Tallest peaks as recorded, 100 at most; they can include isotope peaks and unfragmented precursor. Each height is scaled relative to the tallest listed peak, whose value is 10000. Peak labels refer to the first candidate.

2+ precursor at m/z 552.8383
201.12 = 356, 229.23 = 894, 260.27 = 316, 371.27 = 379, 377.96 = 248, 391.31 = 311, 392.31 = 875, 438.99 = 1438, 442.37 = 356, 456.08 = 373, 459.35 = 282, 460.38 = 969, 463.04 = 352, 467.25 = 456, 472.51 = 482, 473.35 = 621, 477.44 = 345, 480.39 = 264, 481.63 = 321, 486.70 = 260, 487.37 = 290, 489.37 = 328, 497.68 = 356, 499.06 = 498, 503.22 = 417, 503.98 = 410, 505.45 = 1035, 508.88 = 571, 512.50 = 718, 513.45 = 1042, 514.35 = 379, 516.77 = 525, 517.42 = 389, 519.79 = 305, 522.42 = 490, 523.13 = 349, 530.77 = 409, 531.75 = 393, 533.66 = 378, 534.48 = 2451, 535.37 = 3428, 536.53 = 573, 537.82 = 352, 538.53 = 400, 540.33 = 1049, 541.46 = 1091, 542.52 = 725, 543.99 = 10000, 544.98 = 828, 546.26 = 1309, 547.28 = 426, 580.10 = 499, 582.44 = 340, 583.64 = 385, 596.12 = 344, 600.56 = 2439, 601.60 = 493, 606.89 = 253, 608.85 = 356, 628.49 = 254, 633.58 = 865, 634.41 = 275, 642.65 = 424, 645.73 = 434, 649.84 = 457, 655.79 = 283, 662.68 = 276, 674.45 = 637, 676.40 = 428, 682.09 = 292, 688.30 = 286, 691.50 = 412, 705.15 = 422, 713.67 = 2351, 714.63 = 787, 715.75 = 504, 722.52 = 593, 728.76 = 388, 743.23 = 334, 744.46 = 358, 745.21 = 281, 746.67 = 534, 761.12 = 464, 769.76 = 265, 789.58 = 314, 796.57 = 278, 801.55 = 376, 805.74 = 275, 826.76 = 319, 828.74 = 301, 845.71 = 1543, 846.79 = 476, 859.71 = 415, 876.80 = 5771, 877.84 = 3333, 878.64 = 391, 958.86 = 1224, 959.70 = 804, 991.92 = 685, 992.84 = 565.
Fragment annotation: 260.27 is y2 | 472.51 is y4 | 600.56 is y5 | 713.67 is y6 | 876.80 is y7 | 438.99 is y7++ | 229.23 is b2 | 392.31 is b3 | 505.45 is b4 | 633.58 is b5 | 746.67 is b6 | 845.71 is b7 | 958.86 is b8 | 543.99 is precursor-H2O++ | 601.60 is y5 isotope | 634.41 is b5 isotope | 714.63 is y6 isotope | 846.79 is b7 isotope | 877.84 is y7 isotope | 959.70 is b8 isotope
Suggested sequence: LDYLQLVLK (99%)
PTMs: none
Share of listed intensity explained: 47%
Cleavages seen: 7 of 8
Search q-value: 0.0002

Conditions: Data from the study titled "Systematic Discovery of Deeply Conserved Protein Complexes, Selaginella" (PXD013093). The sample is from Selaginella moellendorffii. The sample: run type: fraction series; material: green tissue; extract: native protein extract, size exclusion chromatography; fraction: SEC fraction 12. Digestion of the proteins employed trypsin. Spectrometer: Orbitrap Fusion Lumos. Expect fragment mass errors of up to 0.5 m/z.